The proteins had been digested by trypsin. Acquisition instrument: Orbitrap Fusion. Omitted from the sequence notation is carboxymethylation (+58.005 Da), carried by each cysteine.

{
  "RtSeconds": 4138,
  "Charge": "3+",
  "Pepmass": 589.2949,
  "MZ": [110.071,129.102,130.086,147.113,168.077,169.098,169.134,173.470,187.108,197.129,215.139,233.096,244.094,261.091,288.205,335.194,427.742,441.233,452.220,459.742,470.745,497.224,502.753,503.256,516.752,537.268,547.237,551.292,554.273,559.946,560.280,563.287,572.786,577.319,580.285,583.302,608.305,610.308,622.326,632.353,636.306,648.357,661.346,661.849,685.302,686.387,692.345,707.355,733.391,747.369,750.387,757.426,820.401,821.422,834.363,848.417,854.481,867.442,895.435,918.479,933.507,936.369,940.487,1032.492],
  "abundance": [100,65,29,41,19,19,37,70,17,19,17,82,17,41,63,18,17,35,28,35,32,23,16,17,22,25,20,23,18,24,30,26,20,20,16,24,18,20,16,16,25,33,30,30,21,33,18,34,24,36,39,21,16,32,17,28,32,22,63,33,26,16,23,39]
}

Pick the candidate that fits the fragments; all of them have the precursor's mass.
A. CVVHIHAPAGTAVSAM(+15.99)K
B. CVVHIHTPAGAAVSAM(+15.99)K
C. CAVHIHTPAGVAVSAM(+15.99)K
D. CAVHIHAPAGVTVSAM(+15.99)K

CVVHIHTPAGAAVSAM(+15.99)K (B). How many b and y ions does each candidate match? 10 for A, 16 for B, 6 for C and 4 for D.

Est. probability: 0.99
Identified fragments:
imm(H): 110.071
a2: 233.096
y1-H2O: 129.102
y1: 147.113
b2: 261.091
y8: 750.387
b6: 747.369
y10 2+: 459.742
y8-CH4SO: 686.387
y10: 918.479
y10-CH4SO: 854.481
y9: 821.422
y1-NH3: 130.086
y4: 452.220
b7: 848.417
b10 2+: 537.268
precursor-H2O 3+: 583.302
y5: 551.292
b4: 497.224
y9-CH4SO: 757.426
b5: 610.308
b11 2+: 572.786
b14-H2O 2+: 692.345
b12 2+: 608.305
y10-CH4SO 2+: 427.742
y6: 622.326